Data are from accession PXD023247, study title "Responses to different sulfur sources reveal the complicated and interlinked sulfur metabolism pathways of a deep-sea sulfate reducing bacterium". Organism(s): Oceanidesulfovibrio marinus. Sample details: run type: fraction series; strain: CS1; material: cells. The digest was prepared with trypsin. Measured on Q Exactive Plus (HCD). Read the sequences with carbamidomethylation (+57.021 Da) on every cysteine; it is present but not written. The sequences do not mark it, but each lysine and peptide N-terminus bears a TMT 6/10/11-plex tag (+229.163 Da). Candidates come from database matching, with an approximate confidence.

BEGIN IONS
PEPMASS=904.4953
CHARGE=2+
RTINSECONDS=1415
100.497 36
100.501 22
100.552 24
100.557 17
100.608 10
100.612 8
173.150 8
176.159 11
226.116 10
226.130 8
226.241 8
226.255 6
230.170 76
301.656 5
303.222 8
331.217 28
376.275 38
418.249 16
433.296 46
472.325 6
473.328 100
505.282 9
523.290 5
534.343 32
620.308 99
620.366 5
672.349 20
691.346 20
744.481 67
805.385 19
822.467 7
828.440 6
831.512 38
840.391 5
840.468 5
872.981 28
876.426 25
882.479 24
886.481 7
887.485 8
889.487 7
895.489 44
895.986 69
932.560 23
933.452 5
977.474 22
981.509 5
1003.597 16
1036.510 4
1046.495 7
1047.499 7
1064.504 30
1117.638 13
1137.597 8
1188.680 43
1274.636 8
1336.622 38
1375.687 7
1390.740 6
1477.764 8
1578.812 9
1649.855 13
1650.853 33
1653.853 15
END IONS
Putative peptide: TSSDANATSPLTGK
Estimated probability: 99%
Modified residues: only the fixed ones; Elemental formula: C70[13C]8H132N18[15N]2O28; Theoretical neutral mass: 1806.9729 Da; Mass error: +1.7 ppm; From protein: HD domain-containing protein (DQK91_13795, A0A6P1ZFC5); Observed mass: 1806.976 Da
Peaks accounted for:
whole tag: 230.170
a_1: 303.222
b_1: 331.217
y_1: 376.275
b_2: 418.249
y_2: 433.296
b_3: 505.282
y_3: 534.343
b_4: 620.308
b_5: 691.346
y_5: 744.481
b_6: 805.385
y_6: 831.512
b_7: 876.426
precursor-H2O^2: 895.489
precursor-NH3^2: 895.986
y_7: 932.560
b_8: 977.474
y_8: 1003.597
a_9: 1036.510
b_9-H2O: 1046.495
b_9-H2O+i: 1047.499
b_9: 1064.504
y_9: 1117.638
y_10: 1188.680
b_11: 1274.636
b_12: 1375.687
y_12: 1390.740
y_13: 1477.764